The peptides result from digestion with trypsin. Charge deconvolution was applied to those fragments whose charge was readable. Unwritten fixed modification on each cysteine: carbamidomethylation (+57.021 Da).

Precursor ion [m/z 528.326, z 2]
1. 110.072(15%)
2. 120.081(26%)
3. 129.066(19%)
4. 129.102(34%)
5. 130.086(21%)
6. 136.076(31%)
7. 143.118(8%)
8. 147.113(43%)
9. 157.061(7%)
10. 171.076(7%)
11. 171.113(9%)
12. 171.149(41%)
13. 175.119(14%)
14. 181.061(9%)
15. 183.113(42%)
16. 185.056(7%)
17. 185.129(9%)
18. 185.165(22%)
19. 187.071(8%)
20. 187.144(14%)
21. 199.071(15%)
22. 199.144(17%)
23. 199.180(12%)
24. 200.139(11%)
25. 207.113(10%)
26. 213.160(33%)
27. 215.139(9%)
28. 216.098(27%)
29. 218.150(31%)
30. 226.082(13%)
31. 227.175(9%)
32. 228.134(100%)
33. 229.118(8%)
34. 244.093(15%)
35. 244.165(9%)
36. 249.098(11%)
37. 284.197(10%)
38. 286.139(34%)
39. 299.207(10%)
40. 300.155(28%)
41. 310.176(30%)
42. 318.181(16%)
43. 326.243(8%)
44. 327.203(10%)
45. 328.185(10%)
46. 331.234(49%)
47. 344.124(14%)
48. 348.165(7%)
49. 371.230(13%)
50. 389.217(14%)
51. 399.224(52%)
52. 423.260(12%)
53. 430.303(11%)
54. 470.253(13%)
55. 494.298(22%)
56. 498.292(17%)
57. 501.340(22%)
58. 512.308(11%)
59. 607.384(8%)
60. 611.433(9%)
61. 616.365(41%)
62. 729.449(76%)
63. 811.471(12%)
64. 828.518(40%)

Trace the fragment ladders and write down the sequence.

Taking the precursor at m/z 528.326 with its charge of 2+, we get a neutral mass of 1054.637 Da.

From the C-terminus, the y series, with water plus one proton (19.018) as its origin:
y1 147.113: +128.095 = K
y2 218.150: +71.037 = A
y3 331.234: +113.084 = L/I
y4 430.303: +99.069 = V
y5 501.340: +71.037 = A
y6 616.365: +115.025 = D
y7 729.449: +113.084 = L/I
y8 828.518: +99.069 = V
Last y ion to whole peptide (MH+): 227.13 = a gap (could be A + R, or L/I + N, or Q + V, in either order)

The b series is read from the N-terminus and starts from a proton (1.007):
b? 129.066: +128.059 = a gap (could be Q, or A + G, in either order)
b? 228.134: +99.068 = V
b? 327.203: +99.069 = V

Sequence with mass gaps: <gap 128.059>VVLDAVLAK. Any L could be I.

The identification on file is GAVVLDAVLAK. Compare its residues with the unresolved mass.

GA accounts for the 128.059 gap (calc. 128.059).
Calculated mass 1054.639 Da; observed 1054.637 Da.

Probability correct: 99%
Assigned peaks:
129.066: b2
129.102: y1-18
130.086: y1-17
147.113: y1
200.139: a3
218.150: y2
228.134: b3
284.197: internal AVL
286.139: internal DAV
299.207: a4
300.155: internal LDA
327.203: b4
328.185: internal VLD
331.234: y3
399.224: internal VLDA
430.303: y4
501.340: y5
616.365: y6
729.449: y7
828.518: y8